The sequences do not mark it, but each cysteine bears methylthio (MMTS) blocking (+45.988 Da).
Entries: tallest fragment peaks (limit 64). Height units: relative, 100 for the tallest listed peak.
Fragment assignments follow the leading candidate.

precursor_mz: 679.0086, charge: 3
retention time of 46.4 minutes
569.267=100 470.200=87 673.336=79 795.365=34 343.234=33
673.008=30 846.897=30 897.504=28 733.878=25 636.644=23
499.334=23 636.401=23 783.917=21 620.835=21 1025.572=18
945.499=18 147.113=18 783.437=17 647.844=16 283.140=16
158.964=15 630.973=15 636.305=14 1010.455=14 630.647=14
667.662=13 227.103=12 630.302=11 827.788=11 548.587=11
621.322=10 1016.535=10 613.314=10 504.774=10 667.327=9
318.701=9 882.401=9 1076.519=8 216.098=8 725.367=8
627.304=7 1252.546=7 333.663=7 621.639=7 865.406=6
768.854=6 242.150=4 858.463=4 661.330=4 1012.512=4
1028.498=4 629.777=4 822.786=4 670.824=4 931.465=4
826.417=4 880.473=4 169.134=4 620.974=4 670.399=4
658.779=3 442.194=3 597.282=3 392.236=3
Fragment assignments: 147.11 y1 +K, 343.23 y3 +PV, 499.33 y4 +R, 636.40 y5 +H, 318.70 y5++, 392.24 y6++ +F, 897.50 y7 +N, 1025.57 y8 +Q, 620.84 y10++ +SQ, 733.88 y12++ +PE, 470.20 b4, 569.27 b5 +V, 333.66 b6++ +P, 795.37 b7 +E, 882.40 b8 +S, 1010.46 b9 +Q, 1252.55 b11 +QN, 768.85 b13++ +FH, 846.90 b14++ +R, 880.47 y7-NH3, 504.77 y8-NH3++, 725.37 y12-NH3++, 673.01 parent-H2O+++, 673.34 parent-NH3+++, 216.10 internal SQ, 227.10 internal PE, 442.19 internal PESQ
Call: RN[Ammonia-loss]TDVPESQQNFHRPVK
Est. probability: 0.70
Not ruled out: anything else, probability 0.30

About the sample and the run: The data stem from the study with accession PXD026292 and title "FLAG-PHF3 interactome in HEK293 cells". Biological source: Homo sapiens. Conditions of this sample: strain: HEK293T; material: cells (anti-FLAG immunoprecipitate); time: 48 h after transfection. Protease for the digest: trypsin. Precursors were fragmented using HCD; instrument: Q Exactive.